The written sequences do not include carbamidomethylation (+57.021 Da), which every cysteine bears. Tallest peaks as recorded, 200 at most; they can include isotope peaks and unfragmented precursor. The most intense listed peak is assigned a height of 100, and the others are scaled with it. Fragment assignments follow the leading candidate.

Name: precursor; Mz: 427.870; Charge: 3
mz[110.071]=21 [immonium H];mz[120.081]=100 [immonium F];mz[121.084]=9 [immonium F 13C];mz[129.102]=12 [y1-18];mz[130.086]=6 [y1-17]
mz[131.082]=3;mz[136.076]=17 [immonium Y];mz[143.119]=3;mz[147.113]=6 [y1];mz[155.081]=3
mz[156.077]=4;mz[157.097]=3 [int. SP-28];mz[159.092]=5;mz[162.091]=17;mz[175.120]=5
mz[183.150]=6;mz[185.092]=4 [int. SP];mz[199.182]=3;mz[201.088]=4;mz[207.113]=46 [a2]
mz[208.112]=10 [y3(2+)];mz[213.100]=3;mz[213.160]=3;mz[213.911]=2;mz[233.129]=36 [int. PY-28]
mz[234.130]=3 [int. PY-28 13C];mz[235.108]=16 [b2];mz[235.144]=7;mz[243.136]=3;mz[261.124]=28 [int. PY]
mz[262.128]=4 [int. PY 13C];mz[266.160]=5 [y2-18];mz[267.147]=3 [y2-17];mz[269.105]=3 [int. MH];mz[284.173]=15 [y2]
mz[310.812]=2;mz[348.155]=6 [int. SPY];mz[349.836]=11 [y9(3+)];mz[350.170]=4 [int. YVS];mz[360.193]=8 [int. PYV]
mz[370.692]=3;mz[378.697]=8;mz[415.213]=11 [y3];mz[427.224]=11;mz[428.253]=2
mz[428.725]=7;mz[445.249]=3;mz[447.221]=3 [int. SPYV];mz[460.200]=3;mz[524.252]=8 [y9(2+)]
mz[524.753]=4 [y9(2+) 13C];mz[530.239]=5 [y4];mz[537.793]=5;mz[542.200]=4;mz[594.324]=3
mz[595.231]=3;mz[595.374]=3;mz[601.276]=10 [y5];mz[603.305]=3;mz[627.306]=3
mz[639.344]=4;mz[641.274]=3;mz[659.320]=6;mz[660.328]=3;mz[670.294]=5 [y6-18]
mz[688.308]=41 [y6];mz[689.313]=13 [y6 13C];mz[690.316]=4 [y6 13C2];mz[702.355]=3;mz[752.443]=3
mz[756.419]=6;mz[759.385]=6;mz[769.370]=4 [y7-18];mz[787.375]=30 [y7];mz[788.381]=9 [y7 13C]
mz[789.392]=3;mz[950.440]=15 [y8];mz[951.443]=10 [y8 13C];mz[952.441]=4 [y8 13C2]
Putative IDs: {"FSPYVSADMHK": "very high, 99%"}
Formula: C58H84N14O17S
Bonds covered: 9 of 10
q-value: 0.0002
Protein: COP9 signalosome complex subunit 1 (Gps1, Q99LD4)
Organism: Mus musculus

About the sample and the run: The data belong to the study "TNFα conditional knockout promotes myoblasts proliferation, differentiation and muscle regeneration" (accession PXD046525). The sample was taken from Mus musculus. Protein cleavage by trypsin. Acquisition: HCD on Orbitrap Exploris 480.